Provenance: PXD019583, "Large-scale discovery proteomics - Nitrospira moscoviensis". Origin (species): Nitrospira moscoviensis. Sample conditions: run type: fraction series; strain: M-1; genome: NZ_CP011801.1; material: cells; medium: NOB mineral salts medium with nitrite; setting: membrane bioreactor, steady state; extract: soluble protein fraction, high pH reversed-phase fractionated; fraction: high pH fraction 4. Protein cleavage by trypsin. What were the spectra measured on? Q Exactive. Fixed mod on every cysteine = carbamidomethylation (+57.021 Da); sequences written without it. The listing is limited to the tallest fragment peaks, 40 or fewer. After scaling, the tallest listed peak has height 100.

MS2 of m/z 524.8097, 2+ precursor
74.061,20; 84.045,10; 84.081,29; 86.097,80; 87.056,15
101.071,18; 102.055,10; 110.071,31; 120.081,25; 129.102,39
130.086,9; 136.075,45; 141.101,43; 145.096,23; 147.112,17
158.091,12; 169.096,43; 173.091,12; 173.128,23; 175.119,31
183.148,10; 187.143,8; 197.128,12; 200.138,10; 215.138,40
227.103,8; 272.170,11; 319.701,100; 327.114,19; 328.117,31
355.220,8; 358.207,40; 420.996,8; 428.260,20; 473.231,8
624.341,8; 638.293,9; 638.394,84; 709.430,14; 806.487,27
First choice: ELPAPIK[Formyl]PR [90%]
Calculated monoisotopic mass: 1047.6077 Da
Share of listed intensity explained: 53%
Backbone bonds with an ion: 6 of 8
Organism: Nitrospira moscoviensis
Neutral mass: 1047.605 Da
Residues the ladder does not order: E1-L2, P5-I6
Marked peaks: 319.70 is y5^2, 638.39 is y5, 86.10 is L/I immonium, 141.10 is internal PA-CO, 169.10 is internal PA, 215.14 is a2, 175.12 is y1, 806.49 is y7, 428.26 is y3, 709.43 is y6, 158.09 is y1-NH3, 272.17 is y2, 102.06 is a1, 84.05 is E-H2O immonium, 355.22 is y6^2